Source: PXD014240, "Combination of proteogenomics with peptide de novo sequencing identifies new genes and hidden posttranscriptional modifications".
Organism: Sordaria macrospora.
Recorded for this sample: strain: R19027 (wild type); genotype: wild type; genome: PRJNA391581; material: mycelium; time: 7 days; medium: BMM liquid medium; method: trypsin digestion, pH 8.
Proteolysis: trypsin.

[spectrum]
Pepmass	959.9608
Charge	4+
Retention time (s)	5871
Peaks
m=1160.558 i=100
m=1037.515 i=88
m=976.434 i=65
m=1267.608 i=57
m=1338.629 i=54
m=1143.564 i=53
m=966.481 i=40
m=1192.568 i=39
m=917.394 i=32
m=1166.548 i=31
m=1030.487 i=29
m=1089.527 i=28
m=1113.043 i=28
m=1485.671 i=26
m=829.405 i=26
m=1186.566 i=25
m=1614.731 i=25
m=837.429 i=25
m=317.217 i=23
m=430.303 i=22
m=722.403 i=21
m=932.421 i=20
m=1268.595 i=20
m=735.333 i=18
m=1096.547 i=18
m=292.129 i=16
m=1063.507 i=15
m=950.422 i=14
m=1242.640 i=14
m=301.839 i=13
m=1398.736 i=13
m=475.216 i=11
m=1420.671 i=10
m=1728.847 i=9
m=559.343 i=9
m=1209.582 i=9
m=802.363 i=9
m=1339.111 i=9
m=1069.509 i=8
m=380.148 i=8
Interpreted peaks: 317.217 y3 +GLK, 430.303 y4 +L, 559.343 y5 +E, 722.403 y6 +Y, 837.429 y7 +D, 966.481 y8 +E, 1037.515 y9 +A, 1166.548 y10 +E, 1267.608 y11 +T, 1338.629 y12 +A, 1614.731 y14 +EF, 1339.111 y23++, 829.405 b8, 976.434 b9 +M(+15.99), 1089.527 b10 +L, 1160.558 b11 +A, 1420.671 b13 +PY, 475.216 internal PTFE, 735.333 internal PYPTFE
Putative IDs:
#1 KQGDGETIM(+15.99)LAPYPTFESQLEFATEAEDYELGLK 90%
Mods: oxidation on M9
Theoretical neutral mass: 3835.8026 Da
Precursor error: +3.0 ppm
Matched intensity: 61%
Bonds covered: 16 of 33
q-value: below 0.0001
Protein match: Valine--tRNA ligase, mitochondrial (SMACR_05409, A0A8S8ZMW2)
Residues: 900-933
Residues the ladder does not order: K1-I8, P12-Y13, P14-L20, E21-F22, G32-K34